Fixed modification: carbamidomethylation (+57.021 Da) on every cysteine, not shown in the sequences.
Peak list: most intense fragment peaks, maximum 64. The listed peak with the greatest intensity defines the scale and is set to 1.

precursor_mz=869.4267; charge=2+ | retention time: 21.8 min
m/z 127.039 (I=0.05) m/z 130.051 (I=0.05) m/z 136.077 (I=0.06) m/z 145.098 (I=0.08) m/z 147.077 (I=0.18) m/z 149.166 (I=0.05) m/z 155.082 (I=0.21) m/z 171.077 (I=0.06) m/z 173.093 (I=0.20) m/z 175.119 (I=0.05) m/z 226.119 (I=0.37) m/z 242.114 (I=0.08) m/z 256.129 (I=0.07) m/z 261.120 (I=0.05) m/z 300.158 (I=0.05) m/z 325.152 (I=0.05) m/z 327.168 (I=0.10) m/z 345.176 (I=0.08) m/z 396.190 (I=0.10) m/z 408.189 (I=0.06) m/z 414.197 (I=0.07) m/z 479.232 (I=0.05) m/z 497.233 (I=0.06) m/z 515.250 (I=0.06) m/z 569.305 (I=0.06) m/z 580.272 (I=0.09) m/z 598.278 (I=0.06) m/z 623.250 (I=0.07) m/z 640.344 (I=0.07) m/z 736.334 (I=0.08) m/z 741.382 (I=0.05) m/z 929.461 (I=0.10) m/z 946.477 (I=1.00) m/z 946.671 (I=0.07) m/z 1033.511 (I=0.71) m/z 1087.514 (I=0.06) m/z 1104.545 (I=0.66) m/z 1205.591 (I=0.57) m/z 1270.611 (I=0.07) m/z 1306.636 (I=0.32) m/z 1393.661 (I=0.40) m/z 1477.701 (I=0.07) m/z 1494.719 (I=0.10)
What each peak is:
ion	m/z
y1	147.077
y3	261.120
y4	408.189
y7	736.334
y9	946.477
y10	1033.511
y11	1104.545
y12	1205.591
y13	1306.636
y14	1393.661
y15	1494.719
b2	173.093
b4	345.176
y1-NH3	130.051
y9-NH3	929.461
y11-NH3	1087.514
b2-H2O	155.082
b3-H2O	226.119
b4-H2O	327.168
b5-H2O	414.197
b6-H2O	515.250
a2	145.098
int(ASP)	256.129
Candidate: ATATSTTASPLRDGFGGQ
Reliability: near certain, 99%
Also possible: none
Mods: none; Calculated monoisotopic mass: 1736.8329 Da; Precursor mass error: +3.4 ppm; Backbone bonds with an ion: 12 of 17; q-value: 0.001; From protein: Prolyl hydroxylase EGLN2 (EGLN2, Q96KS0); Position in protein: 66-83; Measured neutral mass: 1736.839 Da; Cleavage: one end was not made by the enzyme; Residues whose order the peaks leave open: A1-T2, P10-L11, R12-G14

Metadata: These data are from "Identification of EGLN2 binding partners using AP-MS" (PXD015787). The sample was taken from Homo sapiens. The study seeks substrates of the prolyl hydroxylase EglN2 in triple negative breast cancer by trapping enzyme-substrate complexes with DMOG (plus hypoxia) treatment. GST-control or GST-EglN2 pull-downs from HIF-1α-depleted breast cancer cells, under normoxia or hypoxia + DMOG, were analysed by LC-MS/MS to find binding partners. Experimental condition: material: cell lysate GST pull-down; extract: GST affinity purification, tryptic peptides. Digest: trypsin. Which instrument and fragmentation? Q Exactive and HCD.